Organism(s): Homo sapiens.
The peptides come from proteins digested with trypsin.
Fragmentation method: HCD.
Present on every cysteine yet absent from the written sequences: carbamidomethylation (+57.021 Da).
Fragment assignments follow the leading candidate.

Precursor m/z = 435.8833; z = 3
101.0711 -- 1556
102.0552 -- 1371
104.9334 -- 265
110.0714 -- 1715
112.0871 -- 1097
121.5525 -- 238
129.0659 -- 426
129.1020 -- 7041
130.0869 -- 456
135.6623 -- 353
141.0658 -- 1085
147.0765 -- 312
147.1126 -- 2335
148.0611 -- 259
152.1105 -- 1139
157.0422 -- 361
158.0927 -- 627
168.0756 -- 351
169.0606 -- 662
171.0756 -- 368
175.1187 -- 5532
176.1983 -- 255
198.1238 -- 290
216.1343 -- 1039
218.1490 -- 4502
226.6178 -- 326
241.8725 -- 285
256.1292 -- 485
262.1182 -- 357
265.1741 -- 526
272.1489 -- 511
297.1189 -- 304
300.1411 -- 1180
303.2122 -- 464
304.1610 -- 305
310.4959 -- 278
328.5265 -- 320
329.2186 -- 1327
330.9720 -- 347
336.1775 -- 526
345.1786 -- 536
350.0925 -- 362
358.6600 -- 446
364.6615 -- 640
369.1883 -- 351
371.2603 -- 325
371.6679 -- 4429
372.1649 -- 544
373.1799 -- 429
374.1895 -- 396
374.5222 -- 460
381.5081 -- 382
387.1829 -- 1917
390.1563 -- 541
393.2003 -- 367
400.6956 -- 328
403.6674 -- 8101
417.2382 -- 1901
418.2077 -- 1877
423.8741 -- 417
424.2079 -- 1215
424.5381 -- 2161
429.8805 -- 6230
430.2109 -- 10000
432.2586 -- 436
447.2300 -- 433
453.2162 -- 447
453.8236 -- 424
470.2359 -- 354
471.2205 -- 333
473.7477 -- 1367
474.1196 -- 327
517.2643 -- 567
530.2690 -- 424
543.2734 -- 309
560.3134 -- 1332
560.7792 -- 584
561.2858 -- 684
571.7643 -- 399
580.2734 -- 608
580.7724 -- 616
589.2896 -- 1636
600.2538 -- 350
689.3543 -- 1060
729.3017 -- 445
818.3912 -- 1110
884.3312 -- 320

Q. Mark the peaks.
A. y1 147.11; y2 303.21; y2 2+ 152.11; y3 432.26; y4 560.31; y5 689.35; y5 2+ 345.18; y6 818.39; y7 2+ 473.75; y8 2+ 517.26; y9 2+ 560.78; y9 3+ 374.19; y10 2+ 589.29; b10 2+ 580.27; y1-H2O 129.10; y1-NH3 130.09; y4-NH3 2+ 272.15; y5-H2O 2+ 336.18; y6-H2O 2+ 400.70; y10-NH3 2+ 580.77; b2-H2O 168.08; b2-NH3 169.06; b5-H2O 470.24; b5-NH3 471.22; b6-NH3 600.25; b6-H2O 2+ 300.14; b7-NH3 729.30; b7-H2O 2+ 364.66; b10-NH3 2+ 571.76; a1 101.07; a2 158.09; parent-H2O 3+ 429.88; parent-NH3 3+ 430.21; KEE internal 387.18; Imm-E 102.06; Imm-R-NH3 112.09; y9 3+ iso1 374.52; y9 2+ iso1 561.29

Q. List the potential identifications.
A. QGSSKEEQERK
Confidence: confident, 99%